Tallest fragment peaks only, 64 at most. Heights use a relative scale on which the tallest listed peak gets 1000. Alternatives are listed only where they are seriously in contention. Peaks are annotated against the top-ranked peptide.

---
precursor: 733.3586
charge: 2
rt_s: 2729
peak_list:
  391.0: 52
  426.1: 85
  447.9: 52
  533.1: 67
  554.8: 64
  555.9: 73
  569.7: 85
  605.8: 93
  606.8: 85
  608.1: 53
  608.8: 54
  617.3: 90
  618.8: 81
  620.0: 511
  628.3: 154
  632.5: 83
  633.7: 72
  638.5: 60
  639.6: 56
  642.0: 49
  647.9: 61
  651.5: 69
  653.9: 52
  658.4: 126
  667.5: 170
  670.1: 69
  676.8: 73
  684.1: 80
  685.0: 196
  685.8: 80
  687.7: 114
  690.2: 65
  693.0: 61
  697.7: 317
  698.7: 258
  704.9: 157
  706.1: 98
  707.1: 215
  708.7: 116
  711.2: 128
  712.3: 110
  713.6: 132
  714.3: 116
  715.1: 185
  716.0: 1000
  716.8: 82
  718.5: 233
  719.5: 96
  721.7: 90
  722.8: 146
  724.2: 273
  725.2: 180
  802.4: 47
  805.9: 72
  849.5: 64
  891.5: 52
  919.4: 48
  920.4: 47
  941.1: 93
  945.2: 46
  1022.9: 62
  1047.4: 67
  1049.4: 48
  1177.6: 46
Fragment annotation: y(5) (617.3) | y(6) (716.0) | y(6) isotope (716.8) | parent-H2O++ (724.2) | b(7) (849.5) | b(9) (1049.4) | y(10) (1177.6)
ID: KC[Carbamidomethyl]MQTTVAELER
Posterior probability: 90%
Modified residues: carbamidomethylation on C2
Cleavages seen: 4 of 11
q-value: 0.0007
Residues the ladder does not order: K1-C2, M3-T6, A8-E9, L10-R12

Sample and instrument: The material is from Pieris rapae rapae. Sample conditions: health: wild-caught adult male. Enzyme used for proteolysis: trypsin. MS2 spectra: CID, acquired on Orbitrap Fusion Lumos. The fragment scans are low resolution (about ±0.5 m/z).